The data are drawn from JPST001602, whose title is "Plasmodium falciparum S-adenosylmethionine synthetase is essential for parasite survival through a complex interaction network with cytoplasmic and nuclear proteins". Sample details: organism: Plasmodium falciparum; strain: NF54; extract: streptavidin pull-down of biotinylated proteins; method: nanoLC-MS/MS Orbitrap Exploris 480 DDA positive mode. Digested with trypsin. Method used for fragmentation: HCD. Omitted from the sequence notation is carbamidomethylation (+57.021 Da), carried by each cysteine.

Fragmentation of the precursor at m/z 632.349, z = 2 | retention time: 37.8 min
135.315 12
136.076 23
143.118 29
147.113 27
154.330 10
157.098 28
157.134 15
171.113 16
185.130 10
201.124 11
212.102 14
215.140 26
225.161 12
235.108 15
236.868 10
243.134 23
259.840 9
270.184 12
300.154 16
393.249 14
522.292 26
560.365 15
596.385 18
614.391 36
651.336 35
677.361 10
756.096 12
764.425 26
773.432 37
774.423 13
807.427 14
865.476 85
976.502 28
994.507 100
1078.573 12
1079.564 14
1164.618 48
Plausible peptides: {"VGIETLEEFVK": 0.99}
PTMs: none
Formula: C58H94N12O19
Calculated mass: 1262.6758 Da
Intensity explained: 63%
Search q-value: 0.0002
Precursor neutral mass: 1262.683 Da
Residues the ladder does not order: F9-V10
Ion assignments: GI-CO internal at 143.118, y1 at 147.113, b2 at 157.098, GI internal at 171.113, TL internal at 215.140, IE internal at 243.134, b3 at 270.184, GIE internal at 300.154, y3 at 393.249, y4 at 522.292, y5 at 651.336, y6 at 764.425, y7 at 865.476, y8-H2O at 976.502, y8 at 994.507, y10 at 1164.618